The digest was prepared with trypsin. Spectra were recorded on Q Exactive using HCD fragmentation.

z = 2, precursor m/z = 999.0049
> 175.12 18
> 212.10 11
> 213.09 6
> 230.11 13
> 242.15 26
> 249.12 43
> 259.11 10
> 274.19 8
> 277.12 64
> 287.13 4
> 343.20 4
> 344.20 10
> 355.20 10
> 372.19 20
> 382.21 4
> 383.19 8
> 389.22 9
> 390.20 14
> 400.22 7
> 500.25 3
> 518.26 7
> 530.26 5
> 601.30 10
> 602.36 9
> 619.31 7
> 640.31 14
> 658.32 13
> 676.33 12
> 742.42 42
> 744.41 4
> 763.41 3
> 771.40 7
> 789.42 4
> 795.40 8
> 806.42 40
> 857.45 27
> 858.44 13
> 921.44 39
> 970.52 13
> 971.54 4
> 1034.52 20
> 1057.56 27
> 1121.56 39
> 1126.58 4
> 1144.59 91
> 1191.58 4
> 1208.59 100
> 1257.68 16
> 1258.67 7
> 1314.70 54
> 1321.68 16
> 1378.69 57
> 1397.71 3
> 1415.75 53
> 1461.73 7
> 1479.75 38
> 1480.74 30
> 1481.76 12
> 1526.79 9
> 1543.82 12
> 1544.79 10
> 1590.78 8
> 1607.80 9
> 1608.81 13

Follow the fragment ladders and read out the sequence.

The precursor ion at m/z 999.0049 carries charge 2+, so its neutral mass is 1995.995 Da.

y ions read from the C-terminal end; the starting point is water plus a proton (19.018):
y1 175.12: +156.10 = R
y2 274.19: +99.07 = V
y(n) 602.36: +328.17 = an open gap
y(n) 806.42: +204.06 = tentatively C + T, or G + M(+15.99), order unknown
y(n) 921.44: +115.02 = D
y(n) 1034.52: +113.08 = L/I
y(n) 1121.56: +87.04 = S
y(n) 1208.59: +87.03 = S
y(n) 1321.68: +113.09 = L/I
y(n) 1378.69: +57.01 = G
y(n) 1479.75: +101.06 = T
y(n) 1607.80: +128.05 = Q
From the last y ion to the intact peptide (MH+): 389.20 = an open gap

From the N-terminus, the b series, with one proton (1.007) as its origin:
b2 277.12: +276.11 = tentatively E + F, order unknown
b3 390.20: +113.08 = L/I
b4 518.26: +128.06 = Q
b5 619.31: +101.05 = T
b6 676.33: +57.02 = G
b7 789.42: +113.09 = L/I
b(n) 1191.58: +402.16 = an open gap

Together the steps give <276.11>LQTGLSSLD<204.06><328.17>VR, with each open stretch written as its mass. L = Leu or Ile.

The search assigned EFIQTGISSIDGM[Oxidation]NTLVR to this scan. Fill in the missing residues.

276.11 = EF (calculated 276.111)
204.06 = GM[Oxidation] (calculated 204.057)
328.17 = NTL (calculated 328.175)
Whole peptide: calculated 1995.994 Da, measured 1995.995.

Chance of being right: 99%
Ion assignments: 175.12: y1; 274.19: y2; 602.36: y5; 806.42: y7; 921.44: y8; 1034.52: y9; 1121.56: y10; 1208.59: y11; 1321.68: y12; 1378.69: y13; 1479.75: y14; 1607.80: y15; 277.12: b2; 390.20: b3; 518.26: b4; 619.31: b5; 676.33: b6; 789.42: b7; 1191.58: b11; 742.42: y7-CH4SO; 857.45: y8-CH4SO; 1057.56: y10-CH4SO; 1144.59: y11-CH4SO; 1257.68: y12-CH4SO; 1314.70: y13-CH4SO; 1415.75: y14-CH4SO; 1461.73: y14-H2O; 1590.78: y15-NH3; 795.40: y15-H2O^2+; 259.11: b2-H2O; 372.19: b3-H2O; 500.25: b4-H2O; 601.30: b5-H2O; 658.32: b6-H2O; 771.40: b7-H2O; 858.44: b8-H2O; 249.12: a2; 212.10: QT-H2O internal; 230.11: QT internal; 242.15: IQ internal; 287.13: QTG internal; 343.20: IQT internal; 389.22: FIQ internal; 400.22: IQTG internal; 1608.81: y15 13C